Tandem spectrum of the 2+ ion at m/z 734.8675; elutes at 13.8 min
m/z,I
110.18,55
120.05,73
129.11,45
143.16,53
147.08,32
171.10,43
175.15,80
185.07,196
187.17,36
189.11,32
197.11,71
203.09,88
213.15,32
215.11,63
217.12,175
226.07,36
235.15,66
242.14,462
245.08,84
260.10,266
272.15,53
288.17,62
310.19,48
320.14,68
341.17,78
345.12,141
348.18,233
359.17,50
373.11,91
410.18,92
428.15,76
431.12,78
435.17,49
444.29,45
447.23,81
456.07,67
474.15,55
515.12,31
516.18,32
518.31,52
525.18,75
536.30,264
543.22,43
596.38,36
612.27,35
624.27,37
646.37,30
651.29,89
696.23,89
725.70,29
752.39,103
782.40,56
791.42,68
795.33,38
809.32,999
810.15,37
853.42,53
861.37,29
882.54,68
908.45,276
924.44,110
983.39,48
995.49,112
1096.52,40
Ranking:
1) DSGLTSVGTDTFRL (99%)
Molecular formula: C62H101N17O24
Calculated monoisotopic mass: 1467.7205 Da
Mass error: -0.1 ppm
Intensity explained: 58%
Bond coverage: 11 of 13
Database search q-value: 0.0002
Identified fragments:
| m/z | ion |
|---|---|
| 120.05 | imm F |
| 175.15 | a2 |
| 185.07 | b2-H2O |
| 203.09 | b2 |
| 242.14 | b3-H2O |
| 260.10 | b3 |
| 288.17 | y2 |
| 345.12 | a4 |
| 373.11 | b4 |
| 435.17 | y3 |
| 474.15 | b5 |
| 518.31 | y4-H2O |
| 536.30 | y4 |
| 543.22 | b6-H2O |
| 651.29 | y5 |
| 752.39 | y6 |
| 791.42 | y7-H2O |
| 809.32 | y7 |
| 810.15 | y7 iso1 |
| 908.45 | y8 |
| 995.49 | y9 |
| 1096.52 | y10 |

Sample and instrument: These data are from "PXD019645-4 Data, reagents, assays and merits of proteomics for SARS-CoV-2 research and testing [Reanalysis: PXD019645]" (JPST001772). Protein cleavage by trypsin. The mass spectrometer was Orbitrap Fusion Lumos. Expect fragment mass errors of up to 0.5 m/z.